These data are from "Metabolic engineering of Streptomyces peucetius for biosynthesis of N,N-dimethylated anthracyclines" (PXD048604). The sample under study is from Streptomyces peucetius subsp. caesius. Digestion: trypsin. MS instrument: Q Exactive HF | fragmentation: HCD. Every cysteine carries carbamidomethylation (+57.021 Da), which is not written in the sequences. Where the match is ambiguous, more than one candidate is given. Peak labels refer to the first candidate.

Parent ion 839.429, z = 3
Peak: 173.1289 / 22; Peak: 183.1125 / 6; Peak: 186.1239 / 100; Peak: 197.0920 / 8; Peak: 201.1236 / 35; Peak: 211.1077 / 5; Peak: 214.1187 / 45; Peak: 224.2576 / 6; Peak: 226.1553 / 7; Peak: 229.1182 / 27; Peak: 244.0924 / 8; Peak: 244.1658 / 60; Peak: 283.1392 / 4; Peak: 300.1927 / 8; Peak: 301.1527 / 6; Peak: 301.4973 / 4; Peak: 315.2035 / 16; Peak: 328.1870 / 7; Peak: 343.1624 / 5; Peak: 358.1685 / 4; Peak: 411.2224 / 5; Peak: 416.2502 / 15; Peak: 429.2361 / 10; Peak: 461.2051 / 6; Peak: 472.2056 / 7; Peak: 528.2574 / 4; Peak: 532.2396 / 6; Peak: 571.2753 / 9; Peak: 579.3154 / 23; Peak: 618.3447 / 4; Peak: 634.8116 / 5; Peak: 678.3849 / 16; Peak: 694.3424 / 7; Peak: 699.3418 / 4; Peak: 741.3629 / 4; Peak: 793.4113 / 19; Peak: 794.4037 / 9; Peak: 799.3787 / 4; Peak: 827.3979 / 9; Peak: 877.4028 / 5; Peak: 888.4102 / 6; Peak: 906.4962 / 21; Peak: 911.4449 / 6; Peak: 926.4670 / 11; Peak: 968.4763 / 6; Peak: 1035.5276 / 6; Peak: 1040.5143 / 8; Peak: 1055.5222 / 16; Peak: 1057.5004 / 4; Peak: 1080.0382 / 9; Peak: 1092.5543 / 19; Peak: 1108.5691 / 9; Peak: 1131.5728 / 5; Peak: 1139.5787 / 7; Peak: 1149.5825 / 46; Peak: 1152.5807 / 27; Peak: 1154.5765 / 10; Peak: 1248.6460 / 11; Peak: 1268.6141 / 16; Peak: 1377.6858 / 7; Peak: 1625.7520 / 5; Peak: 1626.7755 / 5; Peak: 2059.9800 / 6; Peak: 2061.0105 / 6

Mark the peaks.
{"y2 +PK": 244.1658, "y3 +A": 315.2035, "y4 +T": 416.2502, "y5 +Y": 579.3154, "y6 +V": 678.3849, "y7 +D": 793.4113, "y8 +I": 906.4962, "y9 +E": 1035.5276, "y10 +G": 1092.5543, "y11 +G": 1149.5825, "y12 +V": 1248.6460, "y13 +E": 1377.6858, "y21^2+": 1080.0382, "y22^2+ +G": 1108.5691, "b2 +NV": 214.1187, "b3 +S": 301.1527, "b4 +G": 358.1685, "b11": 1040.5143, "b12 +V": 1139.5787, "b13 +E": 1268.6141, "b13^2+": 634.8116, "b16^2+ +VGG": 741.3629, "y2-H2O": 226.1553, "y11-H2O": 1131.5728, "b2-NH3": 197.0920, "b3-H2O": 283.1392, "b19-NH3^2+": 911.4449, "a2": 186.1239, "internal-TV-CO": 173.1289, "internal-TV-H2O": 183.1125, "internal-TV": 201.1236, "internal-VE-H2O": 211.1077, "internal-VE": 229.1182, "internal-GGE": 244.0924, "internal-TVV": 300.1927, "internal-VVE": 328.1870, "internal-EVGG": 343.1624, "internal-TVVE": 429.2361}

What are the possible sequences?
1) NVSGPGGDRTVVEVGGEIDVYTAPK	99%

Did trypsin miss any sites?
1 altogether: after R9.

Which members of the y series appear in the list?
y2, y3, y4, y5, y6, y7, y8, y9, y10, y11, y12, y13, y21 and y22.

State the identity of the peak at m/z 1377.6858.
Assignment for m/z 1377.6858: y13, i.e. the last 13 residues (EVGGEIDVYTAPK), charge 1+.